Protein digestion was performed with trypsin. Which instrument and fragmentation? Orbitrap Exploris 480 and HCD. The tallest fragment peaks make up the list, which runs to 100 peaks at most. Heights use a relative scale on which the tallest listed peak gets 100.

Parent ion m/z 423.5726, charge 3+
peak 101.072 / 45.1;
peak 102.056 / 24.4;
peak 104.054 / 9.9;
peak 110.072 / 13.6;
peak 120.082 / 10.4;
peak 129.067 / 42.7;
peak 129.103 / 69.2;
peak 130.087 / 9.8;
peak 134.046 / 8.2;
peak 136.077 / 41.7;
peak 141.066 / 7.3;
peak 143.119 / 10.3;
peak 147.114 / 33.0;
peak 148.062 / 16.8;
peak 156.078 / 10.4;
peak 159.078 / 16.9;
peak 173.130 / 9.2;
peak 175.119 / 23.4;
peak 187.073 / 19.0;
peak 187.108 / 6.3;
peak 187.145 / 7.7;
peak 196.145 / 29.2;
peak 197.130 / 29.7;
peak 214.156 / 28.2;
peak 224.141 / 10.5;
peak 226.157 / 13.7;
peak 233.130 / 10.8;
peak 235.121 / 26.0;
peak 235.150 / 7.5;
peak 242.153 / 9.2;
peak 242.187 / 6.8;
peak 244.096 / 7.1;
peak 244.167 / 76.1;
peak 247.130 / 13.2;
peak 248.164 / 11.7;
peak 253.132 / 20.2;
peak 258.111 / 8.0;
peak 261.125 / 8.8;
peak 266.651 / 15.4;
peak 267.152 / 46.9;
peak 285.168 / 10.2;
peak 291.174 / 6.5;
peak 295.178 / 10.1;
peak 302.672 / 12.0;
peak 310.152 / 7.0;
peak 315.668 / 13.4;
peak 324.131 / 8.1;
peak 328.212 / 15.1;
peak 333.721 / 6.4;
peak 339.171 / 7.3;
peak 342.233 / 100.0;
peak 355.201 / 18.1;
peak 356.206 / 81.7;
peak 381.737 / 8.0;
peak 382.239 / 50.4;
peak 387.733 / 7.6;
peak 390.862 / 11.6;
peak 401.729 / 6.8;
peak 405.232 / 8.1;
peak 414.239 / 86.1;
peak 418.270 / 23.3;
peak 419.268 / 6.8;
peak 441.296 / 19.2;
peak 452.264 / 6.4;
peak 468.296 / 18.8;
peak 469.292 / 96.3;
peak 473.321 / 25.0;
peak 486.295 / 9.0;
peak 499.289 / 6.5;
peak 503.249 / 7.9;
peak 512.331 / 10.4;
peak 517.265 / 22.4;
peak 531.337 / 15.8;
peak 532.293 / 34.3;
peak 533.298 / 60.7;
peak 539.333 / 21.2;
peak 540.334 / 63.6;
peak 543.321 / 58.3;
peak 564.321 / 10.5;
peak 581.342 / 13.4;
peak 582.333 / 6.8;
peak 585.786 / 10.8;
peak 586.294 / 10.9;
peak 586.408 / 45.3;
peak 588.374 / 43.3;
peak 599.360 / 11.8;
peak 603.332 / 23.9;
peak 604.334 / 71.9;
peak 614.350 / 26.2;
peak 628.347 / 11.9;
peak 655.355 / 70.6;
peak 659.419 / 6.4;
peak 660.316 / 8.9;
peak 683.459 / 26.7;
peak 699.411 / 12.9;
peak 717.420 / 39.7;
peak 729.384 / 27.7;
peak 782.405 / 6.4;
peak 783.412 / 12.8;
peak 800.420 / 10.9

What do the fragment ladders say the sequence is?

The precursor is at m/z 423.5726, its charge is 3+, and its neutral mass is 1267.696 Da.

In the y series, reading runs from the C-terminus and begins at water plus a proton (19.018):
y1 147.114: +128.096 = K
y2 244.167: +97.053 = P
y4 486.295: +242.128 = a gap (could be E + L/I, or K + N, in either order)
y5 543.321: +57.026 = G
y6 614.350: +71.029 = A
y7 729.384: +115.034 = D
y8 800.420: +71.036 = A
Delta (MH+ - last y): 468.28 = residues not identified by this step

b series, N-terminal end first, starting from the mass of a proton (1.007):
b2 285.168: +284.161 = a gap (could be Q + R, in either order)
b3 356.206: +71.038 = A
b4 469.292: +113.086 = L/I
b5 540.334: +71.042 = A
b6 655.355: +115.021 = D
b ion 783.412: +128.057 = a gap (could be Q, or A + G, in either order)

These steps get as far as [284.161 Da]ALADAG[242.128 Da]PK, leaving the gaps open. Any L could be I.

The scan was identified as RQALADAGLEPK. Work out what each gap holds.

RQ accounts for the 284.161 gap (calc. 284.160).
LE accounts for the 242.128 gap (calc. 242.127).
Whole peptide: calculated 1267.688 Da, measured 1267.696.

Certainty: very high
Fragment assignments:
m/z 101.072: imm Q
m/z 102.056: imm E
m/z 129.103: y1-H2O
m/z 130.087: y1-NH3
m/z 147.114: y1
m/z 187.108: y3++
m/z 226.157: y2-H2O
m/z 235.150: b4++
m/z 242.153: int. AGL
m/z 244.096: int. DAG
m/z 244.167: y2
m/z 258.111: int. ADA
m/z 285.168: b2
m/z 328.212: a3
m/z 355.201: y3-H2O
m/z 356.206: b3
m/z 441.296: a4
m/z 452.264: b4-NH3
m/z 469.292: b4
m/z 486.295: y4
m/z 512.331: a5
m/z 540.334: b5
m/z 543.321: y5
m/z 614.350: y6
m/z 655.355: b6
m/z 729.384: y7
m/z 782.405: y8-H2O
m/z 783.412: b8
m/z 800.420: y8